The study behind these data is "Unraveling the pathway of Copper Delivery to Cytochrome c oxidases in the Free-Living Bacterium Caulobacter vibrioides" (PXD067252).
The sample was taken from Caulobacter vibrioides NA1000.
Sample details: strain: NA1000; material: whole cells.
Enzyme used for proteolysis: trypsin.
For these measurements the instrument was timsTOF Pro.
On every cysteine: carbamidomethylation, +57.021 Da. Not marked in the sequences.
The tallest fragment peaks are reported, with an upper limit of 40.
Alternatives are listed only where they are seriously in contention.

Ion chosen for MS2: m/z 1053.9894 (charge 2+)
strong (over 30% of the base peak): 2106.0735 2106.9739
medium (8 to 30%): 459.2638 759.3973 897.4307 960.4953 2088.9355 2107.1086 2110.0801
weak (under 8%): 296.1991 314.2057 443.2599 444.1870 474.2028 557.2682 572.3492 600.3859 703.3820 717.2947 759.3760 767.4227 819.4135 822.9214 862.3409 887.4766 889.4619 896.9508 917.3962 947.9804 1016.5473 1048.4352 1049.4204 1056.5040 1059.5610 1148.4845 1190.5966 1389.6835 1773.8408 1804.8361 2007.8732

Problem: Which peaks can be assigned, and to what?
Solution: 459.2638 y4 | 572.3492 y5 | 703.3820 y6 | 889.4619 y8 | 960.4953 y9 | 1059.5610 y10 | 1190.5966 y11 | 444.1870 b3 | 557.2682 b4 | 717.2947 b5 | 917.3962 b7 | 1048.4352 b8 | 1773.8408 y16-H2O | 2106.9739 prec | 474.2028 int LCAE

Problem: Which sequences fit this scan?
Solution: WEQLCAEMVAADMINVAR - 0.99

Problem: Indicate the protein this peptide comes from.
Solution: GDP-mannose 4,6-dehydratase (gmd, A0A0H3C5Y5), residues 334 to 351.

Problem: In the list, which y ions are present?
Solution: y4, y5, y6, y8, y9, y10 and y11.